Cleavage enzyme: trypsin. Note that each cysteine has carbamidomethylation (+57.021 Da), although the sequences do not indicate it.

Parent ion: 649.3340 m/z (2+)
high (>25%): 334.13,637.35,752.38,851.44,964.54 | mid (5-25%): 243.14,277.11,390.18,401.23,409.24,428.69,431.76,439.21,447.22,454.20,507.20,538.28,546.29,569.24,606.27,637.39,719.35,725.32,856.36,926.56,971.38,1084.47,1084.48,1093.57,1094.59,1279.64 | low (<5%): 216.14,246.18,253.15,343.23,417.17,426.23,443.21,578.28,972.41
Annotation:
y2 +VK 246.18
y3 +Y 409.24
y4 +E 538.28
y5 +V 637.35
y6 +D 752.38
y7 +V 851.44
y7^2 426.23
y8 +L 964.54
y9 +E 1093.57
b3 +GFE 334.13
b4 +L 447.22
b5 +V 546.29
FE internal 277.11
VDVE internal 443.21
DVEY internal 507.20
Hits:
  GFELVDVEYVK - 0.99
Mods: none
Theoretical neutral mass: 1296.6602 Da
Mass error: -5.2 ppm
Explained intensity: 62%
Cleavages seen: 8 of 10
Observed mass: 1296.653 Da
Likely interfering peptide: TLLDMGVDCFK [z=2] - y4 569.24, y6 725.32, y7 856.36, y8 971.38, y9 1084.47